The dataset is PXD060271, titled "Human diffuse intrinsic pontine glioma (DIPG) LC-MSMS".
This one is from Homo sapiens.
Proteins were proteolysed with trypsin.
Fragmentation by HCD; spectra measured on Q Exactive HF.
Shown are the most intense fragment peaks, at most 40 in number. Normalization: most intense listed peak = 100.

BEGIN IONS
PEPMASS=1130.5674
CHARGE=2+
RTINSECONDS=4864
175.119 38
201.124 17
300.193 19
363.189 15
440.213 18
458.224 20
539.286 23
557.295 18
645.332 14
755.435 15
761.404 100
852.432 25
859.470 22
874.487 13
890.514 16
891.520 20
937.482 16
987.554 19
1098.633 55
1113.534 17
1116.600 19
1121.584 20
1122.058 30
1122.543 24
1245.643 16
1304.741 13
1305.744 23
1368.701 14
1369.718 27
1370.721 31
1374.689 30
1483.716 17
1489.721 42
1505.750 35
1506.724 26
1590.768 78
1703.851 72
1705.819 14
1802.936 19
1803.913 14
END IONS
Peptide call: GTLDAVLTDEEEKTLQQVDR
Certainty: very high
Mods: none; Molecular formula: C94H158N26O38; Precursor error: -1.2 ppm; Backbone bonds with an ion: 12 of 19; Protein match: eEF1A lysine and N-terminal methyltransferase (METTL13, Q8N6R0); Species: Homo sapiens
Assignments:
* 175.119 = y1
* 440.213 = b5-H2O
* 458.224 = b5
* 539.286 = b6-H2O
* 557.295 = b6
* 645.332 = y5
* 852.432 = y14++
* 859.470 = y7
* 937.482 = y16++
* 987.554 = y8
* 1116.600 = y9
* 1121.584 = prec-H2O++
* 1122.058 = prec-NH3++
* 1245.643 = y10
* 1374.689 = y11
* 1489.721 = y12
* 1590.768 = y13
* 1703.851 = y14
* 1802.936 = y15